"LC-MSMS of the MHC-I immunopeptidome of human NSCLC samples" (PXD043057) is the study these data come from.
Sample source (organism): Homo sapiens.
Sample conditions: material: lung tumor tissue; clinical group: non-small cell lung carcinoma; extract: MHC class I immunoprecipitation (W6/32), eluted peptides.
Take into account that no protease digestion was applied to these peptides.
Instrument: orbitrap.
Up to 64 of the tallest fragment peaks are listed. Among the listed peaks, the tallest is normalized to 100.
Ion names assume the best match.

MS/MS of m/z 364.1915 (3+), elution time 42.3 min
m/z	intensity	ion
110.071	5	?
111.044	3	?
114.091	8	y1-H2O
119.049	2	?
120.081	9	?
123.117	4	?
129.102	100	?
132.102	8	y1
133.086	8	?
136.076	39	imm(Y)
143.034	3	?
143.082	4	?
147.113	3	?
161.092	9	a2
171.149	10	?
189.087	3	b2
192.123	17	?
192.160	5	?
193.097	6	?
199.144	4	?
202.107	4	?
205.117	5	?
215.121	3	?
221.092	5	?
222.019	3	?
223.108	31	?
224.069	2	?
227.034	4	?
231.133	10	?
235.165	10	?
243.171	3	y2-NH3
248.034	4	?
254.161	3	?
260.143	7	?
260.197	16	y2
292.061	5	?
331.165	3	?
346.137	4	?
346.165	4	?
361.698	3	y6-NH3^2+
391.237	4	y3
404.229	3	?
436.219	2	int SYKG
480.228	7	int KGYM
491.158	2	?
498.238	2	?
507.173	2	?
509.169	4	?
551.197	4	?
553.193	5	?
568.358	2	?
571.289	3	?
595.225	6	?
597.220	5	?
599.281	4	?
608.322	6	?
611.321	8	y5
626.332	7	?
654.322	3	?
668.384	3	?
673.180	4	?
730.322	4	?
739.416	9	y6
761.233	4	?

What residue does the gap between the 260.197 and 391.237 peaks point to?
That is a gap of 131.040, so it matches methionine (M) (residue mass 131.040).

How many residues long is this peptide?
Residue count: 9.

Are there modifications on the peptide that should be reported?
No, there is none to report.

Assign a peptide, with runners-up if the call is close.
TSYKGYMKL
ID confidence: very high, 99%

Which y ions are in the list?
y1, y2, y3, y5 and y6.

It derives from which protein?
Nesprin-1 (SYNE1, Q8NF91), residues 8368 to 8376.

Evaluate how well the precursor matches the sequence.
m/z (calc) = 364.1916; error = -0.2 ppm.

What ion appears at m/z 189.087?
m/z 189.087 represents b2, namely the first 2 residues (TS), charge 1+.